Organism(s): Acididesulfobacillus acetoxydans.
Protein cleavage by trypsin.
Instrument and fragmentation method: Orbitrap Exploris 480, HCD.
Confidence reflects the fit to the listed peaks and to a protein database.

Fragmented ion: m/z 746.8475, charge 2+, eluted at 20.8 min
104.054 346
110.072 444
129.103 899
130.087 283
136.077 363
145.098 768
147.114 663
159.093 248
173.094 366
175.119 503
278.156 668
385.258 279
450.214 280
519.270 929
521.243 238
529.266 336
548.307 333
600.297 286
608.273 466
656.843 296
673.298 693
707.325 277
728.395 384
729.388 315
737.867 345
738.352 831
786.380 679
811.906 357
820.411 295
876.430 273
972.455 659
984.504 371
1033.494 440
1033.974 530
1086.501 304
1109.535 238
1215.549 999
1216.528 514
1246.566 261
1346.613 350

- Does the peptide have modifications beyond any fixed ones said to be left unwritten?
  Negative.

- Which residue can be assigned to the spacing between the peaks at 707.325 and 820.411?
  The interval measures 113.086 and matches leucine or isoleucine (L/I), residue mass 113.084.

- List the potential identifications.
  #1 TREGNDLWNEMK [near certain, 99%]

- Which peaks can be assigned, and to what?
  104.05 imm M
129.10 y1-H2O
130.09 y1-NH3
147.11 y1
159.09 imm W
278.16 y2
521.24 y4
608.27 b10++
673.30 b6
707.33 y5
786.38 b7
820.41 y6
972.46 b8
1086.50 b9
1215.55 b10